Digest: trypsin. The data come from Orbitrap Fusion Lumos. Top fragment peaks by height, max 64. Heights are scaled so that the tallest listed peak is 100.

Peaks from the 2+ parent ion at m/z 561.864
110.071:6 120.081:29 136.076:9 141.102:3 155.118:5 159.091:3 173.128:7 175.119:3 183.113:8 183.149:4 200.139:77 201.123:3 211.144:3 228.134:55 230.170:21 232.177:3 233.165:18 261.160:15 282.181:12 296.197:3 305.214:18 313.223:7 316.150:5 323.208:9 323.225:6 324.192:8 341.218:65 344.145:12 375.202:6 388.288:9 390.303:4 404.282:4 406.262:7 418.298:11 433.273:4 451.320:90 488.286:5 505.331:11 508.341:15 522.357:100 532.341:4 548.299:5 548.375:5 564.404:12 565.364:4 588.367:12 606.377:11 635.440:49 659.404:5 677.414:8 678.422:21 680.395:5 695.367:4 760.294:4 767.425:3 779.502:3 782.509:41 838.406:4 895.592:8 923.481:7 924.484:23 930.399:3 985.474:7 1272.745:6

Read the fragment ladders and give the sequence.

The precursor is at m/z 561.864, its charge is 2+, and its neutral mass is 1121.713 Da.

y series, C-terminal residue first, counted from water plus a proton (19.018):
y1 451.320: +432.302 = K(+304.21)
y2 522.357: +71.037 = A
y3 635.440: +113.083 = L/I
y4 782.509: +147.069 = F
y5 895.592: +113.083 = L/I
From the final y ion to the full peptide (MH+): 227.13 = tentatively A + R, or L/I + N, or Q + V, order unknown

Stepping through the b ions from the N-terminus, beginning from a proton (1.007):
b2 228.134: +227.127 = tentatively A + R, or L/I + N, or Q + V, order unknown
b3 341.218: +113.084 = L/I
b4 488.286: +147.068 = F
Going from the last b ion to the whole peptide (MH+ minus water): 616.42 = an open gap

So far the sequence reads <gap 227.127>LFLAK(+304.21), with masses in place of the unread parts. L is written for L/I.

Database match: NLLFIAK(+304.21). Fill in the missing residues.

227.127 = NL (calculated 227.127)
Its calculated mass is 1121.713 Da, and the precursor gives 1121.713.

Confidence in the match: 98%
Assignments: y1 = 451.320, y2 = 522.357, y3 = 635.440, y4 = 782.509, y5 = 895.592, b2 = 228.134, b3 = 341.218, b4 = 488.286, y2-17 = 505.331, b3-18 = 323.208, b3-17 = 324.192, a2 = 200.139, a3 = 313.223, int(LF-28) = 233.165, int(LF) = 261.160, immonium F = 120.081, cleaved tag = 305.214